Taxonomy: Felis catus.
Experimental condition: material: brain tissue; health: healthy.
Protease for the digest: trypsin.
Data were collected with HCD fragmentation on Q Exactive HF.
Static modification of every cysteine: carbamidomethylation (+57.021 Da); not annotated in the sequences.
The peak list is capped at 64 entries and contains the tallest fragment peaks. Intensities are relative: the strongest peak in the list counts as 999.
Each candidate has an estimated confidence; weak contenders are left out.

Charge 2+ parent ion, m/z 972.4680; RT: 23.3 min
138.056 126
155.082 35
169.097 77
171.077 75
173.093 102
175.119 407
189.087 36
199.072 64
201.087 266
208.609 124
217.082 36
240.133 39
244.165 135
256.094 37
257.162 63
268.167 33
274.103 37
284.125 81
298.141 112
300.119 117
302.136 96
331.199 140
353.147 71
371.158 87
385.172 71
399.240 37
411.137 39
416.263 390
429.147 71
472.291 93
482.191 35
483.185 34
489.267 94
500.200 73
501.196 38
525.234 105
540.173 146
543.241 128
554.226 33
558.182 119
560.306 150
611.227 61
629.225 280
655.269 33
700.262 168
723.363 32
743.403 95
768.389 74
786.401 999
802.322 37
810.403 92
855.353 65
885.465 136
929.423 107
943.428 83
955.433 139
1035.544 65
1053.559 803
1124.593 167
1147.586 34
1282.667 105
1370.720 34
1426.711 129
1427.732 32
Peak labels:
244.165  y2 +PK
331.199  y3 +S
489.267  y5 +SA
560.306  y6 +A
786.401  y8 +PE
885.465  y9 +V
1053.559  y11 +PA
1124.593  y12 +A
1282.667  y14 +GT
1426.711  y16 +GS
201.087  b2 +AE
302.136  b3 +T
768.389  y8-H2O
1035.544  y11-H2O
284.125  b3-H2O
371.158  b4-H2O
500.200  b5-H2O
802.322  b9-H2O
173.093  a2
169.097  internal AP
171.077  internal TS-H2O
189.087  internal TS
199.072  internal SE-H2O
217.082  internal SE
240.133  internal APA
256.094  internal SEG-H2O
268.167  internal PAV
274.103  internal SEG
298.141  internal PEA
385.172  internal PEAS
543.241  internal PEASAS
Candidates, best first:
* AETSEGSGTAPAVPEASASPK [0.99]
Mods: none; Calculated monoisotopic mass: 1942.9120 Da; Error: +4.9 ppm; Bonds covered: 12 of 20; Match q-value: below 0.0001; Order taken from the database: A1-E2, S4-E5, G6-S7, G8-T9, P11-A12, P14-E15, S17-A18, P20-K21